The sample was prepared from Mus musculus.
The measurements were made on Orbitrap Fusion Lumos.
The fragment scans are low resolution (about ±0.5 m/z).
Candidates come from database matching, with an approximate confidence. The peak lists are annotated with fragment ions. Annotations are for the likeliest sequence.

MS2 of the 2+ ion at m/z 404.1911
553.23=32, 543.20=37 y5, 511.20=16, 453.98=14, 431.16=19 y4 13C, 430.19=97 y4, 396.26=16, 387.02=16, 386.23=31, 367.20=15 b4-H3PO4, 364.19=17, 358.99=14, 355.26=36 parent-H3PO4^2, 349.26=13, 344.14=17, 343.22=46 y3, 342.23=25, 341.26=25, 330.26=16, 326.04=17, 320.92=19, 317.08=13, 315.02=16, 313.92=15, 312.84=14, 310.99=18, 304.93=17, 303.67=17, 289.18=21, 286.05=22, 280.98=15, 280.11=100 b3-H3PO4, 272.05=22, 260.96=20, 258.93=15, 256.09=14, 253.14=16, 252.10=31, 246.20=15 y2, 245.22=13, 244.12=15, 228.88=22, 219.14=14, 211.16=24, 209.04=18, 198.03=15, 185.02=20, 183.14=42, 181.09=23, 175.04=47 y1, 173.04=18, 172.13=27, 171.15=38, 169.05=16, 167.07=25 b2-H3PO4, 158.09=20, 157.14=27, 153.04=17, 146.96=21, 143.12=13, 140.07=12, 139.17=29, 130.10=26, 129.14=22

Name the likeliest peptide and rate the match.
* S(ph)PLSPAR - high

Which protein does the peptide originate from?
MICAL-like protein 2 (Micall2, Q3TN34), residues 150 to 156.

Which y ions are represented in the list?
y1, y2, y3, y4 and y5.

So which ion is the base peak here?
mz=280.11; ion=b3-H3PO4; description=the first 3 residues (SPL), charge 1+ after loss of phosphoric acid

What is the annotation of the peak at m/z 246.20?
m/z 246.20, ion y2, the last 2 residues (AR), charge 1+.